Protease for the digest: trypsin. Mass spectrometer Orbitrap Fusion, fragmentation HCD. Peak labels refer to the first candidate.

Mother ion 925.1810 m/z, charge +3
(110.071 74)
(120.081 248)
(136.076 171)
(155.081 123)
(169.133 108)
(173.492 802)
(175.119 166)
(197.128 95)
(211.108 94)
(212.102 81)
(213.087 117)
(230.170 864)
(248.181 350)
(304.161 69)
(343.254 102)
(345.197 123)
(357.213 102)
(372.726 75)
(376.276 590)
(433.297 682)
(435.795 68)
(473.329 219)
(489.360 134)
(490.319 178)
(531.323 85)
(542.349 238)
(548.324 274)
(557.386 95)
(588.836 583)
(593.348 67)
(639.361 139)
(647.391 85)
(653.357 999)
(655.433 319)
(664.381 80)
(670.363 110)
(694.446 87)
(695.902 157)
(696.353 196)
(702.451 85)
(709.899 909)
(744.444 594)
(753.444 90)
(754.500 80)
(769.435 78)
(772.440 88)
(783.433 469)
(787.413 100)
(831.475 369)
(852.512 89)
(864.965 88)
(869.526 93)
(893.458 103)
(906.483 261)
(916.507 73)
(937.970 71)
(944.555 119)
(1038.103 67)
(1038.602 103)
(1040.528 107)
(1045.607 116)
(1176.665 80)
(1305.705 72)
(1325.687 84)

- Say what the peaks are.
  376.276 is y1, 433.297 is y2, 548.324 is y3, 647.391 is y4, 744.444 is y5, 372.726 is y5++, 831.475 is y6, 944.555 is y7, 1045.607 is y8, 345.197 is b1, 702.451 is b2, 531.323 is b5++, 1176.665 is b6, 588.836 is b6++, 1305.705 is b7, 653.357 is b7++, 709.899 is b8++, 783.433 is b9++, 864.965 is b10++, 906.483 is b11-H2O++, 169.133 is internal PV-CO, 197.128 is internal PV, 120.081 is Imm-F, 136.076 is Imm-Y, 230.170 is cleaved tag

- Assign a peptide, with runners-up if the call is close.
  - (tmt)-DK(tmt)PVYDELFYTLSPVN(deam)GK(tmt) [0.99]

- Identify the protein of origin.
  EH domain containing 4 (EHD4, A0A4X1V093), residues 447 to 464.